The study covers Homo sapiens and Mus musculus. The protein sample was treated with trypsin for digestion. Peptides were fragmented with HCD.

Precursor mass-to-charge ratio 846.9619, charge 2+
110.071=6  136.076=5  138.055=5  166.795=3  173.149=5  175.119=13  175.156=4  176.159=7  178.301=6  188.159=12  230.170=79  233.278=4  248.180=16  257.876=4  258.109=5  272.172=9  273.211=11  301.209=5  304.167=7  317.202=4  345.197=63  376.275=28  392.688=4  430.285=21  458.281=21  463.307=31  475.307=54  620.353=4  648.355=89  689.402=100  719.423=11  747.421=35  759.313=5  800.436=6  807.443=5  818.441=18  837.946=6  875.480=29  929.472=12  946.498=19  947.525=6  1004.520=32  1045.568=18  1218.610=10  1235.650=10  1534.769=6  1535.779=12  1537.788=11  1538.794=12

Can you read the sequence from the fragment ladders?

The precursor appears at m/z 846.9619 with charge 2+; its neutral mass is 1691.909 Da.

From the C-terminus, the y series, with water plus one proton (19.018) as its origin:
y1 376.275: +357.257 = K(+229.16)
y2 463.307: +87.032 = S
y4 689.402: +226.095 = a mass that would fit E + P
y5 818.441: +129.039 = E
y6 946.498: +128.057 = Q
y7 1045.568: +99.070 = V
y8 1235.650: +190.082 = W(+3.99)
Final y -> MH+: 457.27 = a mass that would fit D + L/I, or E + V, or M + P, or N + N, after taking off the terminal +229.16

b series, reading in from the N-terminus, initial value a proton (1.007):
b1 345.197: +344.190 = D with the terminal +229.16
b2 458.281: +113.084 = L/I
b3 648.355: +190.074 = W(+3.99)
b4 747.421: +99.066 = V
b5 875.480: +128.059 = Q
b6 1004.520: +129.040 = E

Together the steps give [TMT6plex]-DLW[Trp->Kynurenin]VQE<gap 226.095>SK[TMT6plex], with each open stretch written as its mass. Any L could be I.

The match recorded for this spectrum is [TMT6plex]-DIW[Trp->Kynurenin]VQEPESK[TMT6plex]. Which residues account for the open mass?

Gap 226.095 -> PE (226.095)
Whole peptide: calculated 1691.914 Da, measured 1691.909.

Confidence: good, 90%
Ions assigned: 376.275 y1 | 463.307 y2 | 689.402 y4 | 818.441 y5 | 946.498 y6 | 1045.568 y7 | 1235.650 y8 | 345.197 b1 | 458.281 b2 | 648.355 b3 | 747.421 b4 | 875.480 b5 | 1004.520 b6 | 800.436 y5-H2O | 929.472 y6-NH3 | 1218.610 y8-NH3 | 317.202 a1 | 430.285 a2 | 620.353 a3 | 719.423 a4 | 837.946 precursor-H2O++ | 258.109 internal-QE | 304.167 internal-IW[Trp->Kynurenin] | 230.170 intact tag